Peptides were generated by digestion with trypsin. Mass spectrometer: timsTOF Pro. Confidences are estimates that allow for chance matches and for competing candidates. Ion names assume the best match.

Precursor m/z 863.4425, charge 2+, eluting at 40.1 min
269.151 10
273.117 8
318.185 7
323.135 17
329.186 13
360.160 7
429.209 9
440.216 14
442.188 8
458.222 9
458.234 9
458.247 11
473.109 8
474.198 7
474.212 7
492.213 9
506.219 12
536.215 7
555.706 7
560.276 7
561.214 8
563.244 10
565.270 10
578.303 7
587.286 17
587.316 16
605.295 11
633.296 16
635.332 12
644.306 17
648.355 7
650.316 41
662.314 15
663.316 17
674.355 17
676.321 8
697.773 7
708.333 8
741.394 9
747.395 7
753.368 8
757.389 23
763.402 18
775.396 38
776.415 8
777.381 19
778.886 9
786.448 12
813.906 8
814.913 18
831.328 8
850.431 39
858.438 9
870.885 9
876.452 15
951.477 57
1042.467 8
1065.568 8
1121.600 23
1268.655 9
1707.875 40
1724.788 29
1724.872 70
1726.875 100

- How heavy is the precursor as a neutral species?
  The calculation (m/z − 1.00728) × 2 returns 1724.870 Da.

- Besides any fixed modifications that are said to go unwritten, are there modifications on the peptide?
  Yes. Modification entry: oxidation on M13.

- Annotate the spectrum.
  m/z 650.316: y5+
m/z 763.402: y6+
m/z 850.431: y7+
m/z 951.477: y8+
m/z 1121.600: y10+
m/z 1268.655: y11+
m/z 813.906: y15++
m/z 329.186: b4+
m/z 458.222: b5+
m/z 605.295: b6+
m/z 662.314: b7+
m/z 775.396: b8+
m/z 876.452: b9+
m/z 633.296: y5-NH3+
m/z 440.216: b5-H2O+
m/z 587.286: b6-H2O+
m/z 644.306: b7-H2O+
m/z 757.389: b8-H2O+
m/z 858.438: b9-H2O+

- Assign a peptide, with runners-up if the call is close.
  VAGTEFGITSLQM(ox)DIK
Conf.: 0.99

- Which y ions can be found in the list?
  y5, y6, y7, y8, y10, y11 and y15.

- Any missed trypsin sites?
  None present.